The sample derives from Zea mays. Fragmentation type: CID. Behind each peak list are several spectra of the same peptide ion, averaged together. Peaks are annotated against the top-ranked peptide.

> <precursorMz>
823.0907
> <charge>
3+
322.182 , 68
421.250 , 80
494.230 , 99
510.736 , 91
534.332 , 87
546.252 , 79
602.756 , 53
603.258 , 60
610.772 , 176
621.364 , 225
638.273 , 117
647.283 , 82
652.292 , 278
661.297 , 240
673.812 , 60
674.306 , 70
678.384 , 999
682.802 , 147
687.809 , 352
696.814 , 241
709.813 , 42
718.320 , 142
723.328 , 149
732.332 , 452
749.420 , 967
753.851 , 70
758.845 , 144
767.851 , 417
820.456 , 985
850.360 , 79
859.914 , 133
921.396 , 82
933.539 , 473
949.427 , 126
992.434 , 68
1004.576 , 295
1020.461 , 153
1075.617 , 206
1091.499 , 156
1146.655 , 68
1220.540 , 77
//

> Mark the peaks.
322.182 = y2 +FR, 421.250 = y3 +V, 534.332 = y4 +I, 621.364 = y5 +S, 678.384 = y6 +G, 749.420 = y7 +A, 820.456 = y8 +A, 933.539 = y9 +L, 1004.576 = y10 +A, 1075.617 = y11 +A, 1146.655 = y12 +A, 494.230 = b5, 850.360 = b9, 949.427 = b10 +V, 1020.461 = b11 +A, 510.736 = b11^2, 1091.499 = b12 +A, 546.252 = b12^2, 1220.540 = b13 +E, 610.772 = b13^2, 661.297 = b14^2 +T, 696.814 = b15^2 +A, 732.332 = b16^2 +A, 767.851 = b17^2 +A, 859.914 = b19^2 +LA, 652.292 = b14-H2O^2, 687.809 = b15-H2O^2, 723.328 = b16-H2O^2, 758.845 = b17-H2O^2

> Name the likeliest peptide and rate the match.
VDAAHPGSDVAAETAAALAAGSIVFR
Estimated probability: 0.99
Other possibilities: none close

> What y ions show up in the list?
y2, y3, y4, y5, y6, y7, y8, y9, y10, y11 and y12.

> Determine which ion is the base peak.
The peak at m/z 678.384 belongs to y6, i.e. the last 6 residues (GSIVFR), charge 1+.

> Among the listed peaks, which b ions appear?
b5, b9, b10, b11, b12, b13, b14, b15, b16, b17 and b19.